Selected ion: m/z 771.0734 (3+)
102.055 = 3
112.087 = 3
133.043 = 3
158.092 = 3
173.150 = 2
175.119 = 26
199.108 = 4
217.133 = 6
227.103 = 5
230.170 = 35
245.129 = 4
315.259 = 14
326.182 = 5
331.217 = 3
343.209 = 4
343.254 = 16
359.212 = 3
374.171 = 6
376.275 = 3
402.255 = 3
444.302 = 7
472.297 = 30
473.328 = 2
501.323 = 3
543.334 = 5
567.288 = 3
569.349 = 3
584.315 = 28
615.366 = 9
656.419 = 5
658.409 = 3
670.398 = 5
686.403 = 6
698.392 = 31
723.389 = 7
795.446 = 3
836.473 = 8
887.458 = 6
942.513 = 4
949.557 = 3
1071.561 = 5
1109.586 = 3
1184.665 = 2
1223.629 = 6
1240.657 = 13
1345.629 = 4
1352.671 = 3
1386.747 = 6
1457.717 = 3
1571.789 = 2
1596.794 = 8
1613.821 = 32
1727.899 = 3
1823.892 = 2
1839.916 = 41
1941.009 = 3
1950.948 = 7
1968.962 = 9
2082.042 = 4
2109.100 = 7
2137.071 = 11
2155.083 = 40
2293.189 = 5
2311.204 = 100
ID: (+229.16)-IEPEPFENC(+57.02)LLRPGSPAR
Reliability: secure, 99%
Formula: C99[13C]4H164N27[15N]O30S; Mass error: -0.4 ppm; Intensity explained: 79%; Bonds covered: 12 of 17; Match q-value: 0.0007; Stretches of unproven order: N8-C9, P13-S15, P16-A17
Peak identities:
  102.055 Imm-E
  112.087 Imm-R-NH3
  133.043 Imm-C(cam)
  158.092 y(1)-NH3
  175.119 y(1)
  199.108 internal-EP-CO
  217.133 internal-PF-CO
  227.103 internal-EP
  230.170 tag ion
  245.129 internal-PF
  315.259 a(1)
  326.182 y(3)-NH3
  343.209 y(3)
  343.254 b(1)
  374.171 internal-EPF
  444.302 a(2)
  472.297 b(2)
  567.288 y(6)-NH3
  569.349 b(3)
  584.315 y(6)
  670.398 a(4)
  698.392 b(4)
  723.389 y(7)-NH3
  795.446 b(5)
  836.473 y(8)-NH3
  942.513 b(6)
  949.557 y(9)-NH3
  1071.561 b(7)
  1109.586 y(10)-NH3
  1223.629 y(11)-NH3
  1240.657 y(11)
  1345.629 b(9)
  1352.671 y(12)-NH3
  1571.789 b(11)
  1596.794 y(14)-NH3
  1613.821 y(14)
  1727.899 b(12)
  1839.916 y(16)
  1950.948 y(17)-H2O
  1968.962 y(17)
  2311.204 p

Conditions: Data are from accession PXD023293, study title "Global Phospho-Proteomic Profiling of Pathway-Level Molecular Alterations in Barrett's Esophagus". Species sampled: Homo sapiens. Experimental condition: material: esophageal biopsy; multiplexed: Barrett's esophagus, paired adjacent normal and non-Barrett's control biopsies. Protease: trypsin. Measurements were performed with Q Exactive HF-X as the instrument. Multiply charged fragments may be listed at their singly charged m/z, since the data were charge-deconvoluted.